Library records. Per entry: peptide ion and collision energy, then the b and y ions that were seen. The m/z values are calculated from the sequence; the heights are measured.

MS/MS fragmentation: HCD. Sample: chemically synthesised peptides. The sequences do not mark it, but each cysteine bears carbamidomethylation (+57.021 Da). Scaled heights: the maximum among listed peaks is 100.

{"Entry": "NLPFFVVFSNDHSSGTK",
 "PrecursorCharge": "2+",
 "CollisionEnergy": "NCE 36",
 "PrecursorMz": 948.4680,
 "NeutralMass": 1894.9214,
 "ms2": [[147.113,14,"y1"],[228.134,24,"b2"],[248.160,2,"y2"],[305.182,10,"y3"],[325.187,48,"b3"],[466.707,4,"y9^2"],[472.255,6,"b4"],[479.246,50,"y5"],[540.241,6,"y10^2"],[589.775,6,"y11^2"],[616.305,84,"y6"],[619.324,8,"b5"],[718.392,8,"b6"],[731.332,22,"y7"],[845.375,22,"y8"],[932.407,68,"y9"],[1079.475,100,"y10"],[1178.544,84,"y11"],[1277.612,40,"y12"],[1424.680,22,"y13"],[1571.749,8,"y14"],[1668.802,8,"y15"]]}

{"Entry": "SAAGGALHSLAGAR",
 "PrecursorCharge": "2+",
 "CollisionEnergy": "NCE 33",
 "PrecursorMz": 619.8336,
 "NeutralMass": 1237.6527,
 "ms2": [[159.076,58,"b2"],[175.119,17,"y1"],[230.114,16,"b3"],[246.156,3,"y2"],[287.135,4,"b4"],[303.178,16,"y3"],[344.156,10,"b5"],[356.198,35,"y7^2"],[374.215,22,"y4"],[412.741,15,"y8^2"],[415.194,22,"b6"],[448.259,10,"y9^2"],[476.770,21,"y10^2"],[487.299,19,"y5"],[505.281,57,"y11^2"],[528.278,6,"b7"],[540.799,100,"y12^2"],[574.331,80,"y6"],[576.318,20,"y13^2"],[665.337,11,"b8"],[711.390,93,"y7"],[752.369,4,"b9"],[824.474,36,"y8"],[865.453,2,"b10"],[895.511,11,"y9"],[936.490,3,"b11"],[952.532,14,"y10"],[993.511,1,"b12"],[1009.554,32,"y11"],[1064.548,2,"b13"],[1080.591,18,"y12"]]}

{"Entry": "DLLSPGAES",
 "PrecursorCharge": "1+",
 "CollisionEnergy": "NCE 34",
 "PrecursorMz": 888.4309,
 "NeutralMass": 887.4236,
 "ms2": [[229.118,18,"b2"],[235.092,3,"y2"],[306.130,3,"y3"],[342.202,11,"b3"],[363.151,3,"y4"],[429.234,6,"b4"],[460.204,100,"y5"],[547.236,13,"y6"],[654.346,1,"b7"]]}

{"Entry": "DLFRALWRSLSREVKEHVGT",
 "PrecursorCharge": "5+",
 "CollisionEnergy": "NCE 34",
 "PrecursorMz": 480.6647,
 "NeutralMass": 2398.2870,
 "ms2": [[120.066,68,"y1"],[177.087,24,"y2"],[229.118,22,"b2"],[266.648,3,"b4^2"],[276.155,6,"y3"],[302.166,1,"b5^2"],[385.214,6,"y7^2"],[413.214,2,"y4"],[501.284,9,"b12^3"],[529.798,3,"b8^2"],[532.288,86,"b4"],[544.299,100,"b13^3"],[561.969,16,"y14^3"],[573.314,1,"b9^2"],[577.321,1,"b14^3"],[599.664,3,"y15^3"],[603.325,7,"b5"],[620.020,5,"b15^3"],[623.343,23,"y16^3"],[663.034,2,"b16^3"],[671.360,6,"y12^2"],[673.372,2,"b11^2"],[708.720,11,"b17^3"],[716.409,2,"b6"]]}

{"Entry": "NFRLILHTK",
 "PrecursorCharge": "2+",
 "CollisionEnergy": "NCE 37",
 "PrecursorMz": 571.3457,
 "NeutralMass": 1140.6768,
 "ms2": [[147.113,41,"y1"],[248.160,43,"y2"],[262.119,6,"b2"],[385.219,8,"y3"],[418.220,11,"b3"],[447.769,15,"b7^2"],[498.303,20,"y4"],[531.304,13,"b4"],[611.388,2,"y5"],[644.388,34,"b5"],[724.472,3,"y6"],[757.472,100,"b6"],[894.531,25,"b7"]]}

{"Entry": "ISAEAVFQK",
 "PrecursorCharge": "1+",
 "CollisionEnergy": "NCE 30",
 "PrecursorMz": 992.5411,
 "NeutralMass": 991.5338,
 "ms2": [[147.113,6,"y1"],[275.171,19,"y2"],[401.203,14,"b4"],[422.240,100,"y3"],[472.240,37,"b5"],[521.308,35,"y4"],[571.309,35,"b6"],[592.345,24,"y5"],[718.377,12,"b7"],[721.388,9,"y6"],[792.425,11,"y7"],[846.436,6,"b8"],[879.457,8,"y8"]]}

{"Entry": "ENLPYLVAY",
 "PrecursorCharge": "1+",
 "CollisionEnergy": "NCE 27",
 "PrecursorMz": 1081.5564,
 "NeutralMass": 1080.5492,
 "ms2": [[182.081,2,"y1"],[244.093,19,"b2"],[253.118,6,"y2"],[352.187,2,"y3"],[357.177,27,"b3"],[454.230,6,"b4"],[465.271,5,"y4"],[617.293,41,"b5"],[725.387,81,"y6"],[730.377,77,"b6"],[829.445,100,"b7"],[838.471,13,"y7"],[900.483,38,"b8"]]}

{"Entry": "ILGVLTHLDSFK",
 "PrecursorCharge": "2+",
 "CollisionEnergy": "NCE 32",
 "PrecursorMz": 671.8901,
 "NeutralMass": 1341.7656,
 "ms2": [[147.113,14,"y1"],[227.175,34,"b2"],[284.197,45,"b3"],[294.181,4,"y2"],[381.213,17,"y3"],[383.265,14,"b4"],[424.219,6,"y7^2"],[480.761,13,"y8^2"],[496.240,11,"y4"],[530.295,6,"y9^2"],[558.806,37,"y10^2"],[609.324,16,"y5"],[615.348,41,"y11^2"],[734.456,6,"b7"],[746.383,23,"y6"],[847.431,52,"y7"],[960.515,67,"y8"],[962.567,5,"b9"],[1059.583,7,"y9"],[1116.605,100,"y10"],[1229.689,15,"y11"]]}

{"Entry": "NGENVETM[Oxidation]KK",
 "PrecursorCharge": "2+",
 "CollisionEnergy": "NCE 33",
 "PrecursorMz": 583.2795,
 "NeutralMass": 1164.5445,
 "ms2": [[147.113,27,"y1"],[172.072,66,"b2"],[275.208,17,"y2"],[301.114,81,"b3"],[376.205,4,"y6^2"],[415.157,20,"b4"],[422.243,14,"y3"],[433.226,27,"y7^2"],[497.747,19,"y8^2"],[514.226,13,"b5"],[523.291,43,"y4"],[526.258,70,"y9^2"],[652.333,100,"y5"],[751.402,52,"y6"],[865.445,96,"y7"],[994.487,17,"y8"],[1051.509,16,"y9"]]}

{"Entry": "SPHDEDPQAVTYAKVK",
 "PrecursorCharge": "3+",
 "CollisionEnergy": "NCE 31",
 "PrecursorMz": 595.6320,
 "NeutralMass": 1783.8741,
 "ms2": [[147.113,5,"y1"],[185.092,4,"b2"],[246.181,6,"y2"],[304.692,1,"y5^2"],[322.151,4,"b3"],[341.127,4,"b6^2"],[355.216,10,"y6^2"],[374.276,9,"y3"],[389.654,17,"b7^2"],[404.750,7,"y7^2"],[440.269,1,"y8^2"],[445.313,20,"y4"],[453.683,40,"b8^2"],[489.202,27,"b9^2"],[552.824,16,"y10^2"],[566.221,6,"b5"],[589.260,4,"b11^2"],[608.377,39,"y5"],[681.247,58,"b6"],[709.424,100,"y6"],[732.372,3,"y13^2"],[778.300,7,"b7"],[800.902,5,"y14^2"],[808.493,44,"y7"],[879.530,40,"y8"],[906.359,17,"b8"],[977.396,28,"b9"],[1007.588,3,"y9"],[1076.464,3,"b10"],[1104.641,1,"y10"]]}

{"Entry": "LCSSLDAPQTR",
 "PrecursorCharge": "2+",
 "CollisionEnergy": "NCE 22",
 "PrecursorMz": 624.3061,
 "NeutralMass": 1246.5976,
 "ms2": [[274.122,69,"b2"],[361.154,12,"b3"],[448.186,9,"b4"],[501.278,47,"y4"],[561.270,12,"b5"],[567.764,28,"y10^2"],[572.315,31,"y5"],[676.297,12,"b6"],[687.342,53,"y6"],[747.334,9,"b7"],[800.426,16,"y7"],[887.458,22,"y8"],[974.490,100,"y9"]]}

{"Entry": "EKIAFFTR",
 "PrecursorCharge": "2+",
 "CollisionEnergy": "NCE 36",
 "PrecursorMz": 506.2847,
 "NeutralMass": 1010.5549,
 "ms2": [[175.119,13,"y1"],[258.145,8,"b2"],[276.167,5,"y2"],[371.229,14,"b3"],[423.235,16,"y3"],[441.763,2,"y7^2"],[442.266,3,"b4"],[570.303,34,"y4"],[641.341,100,"y5"],[736.403,1,"b6"],[754.425,76,"y6"]]}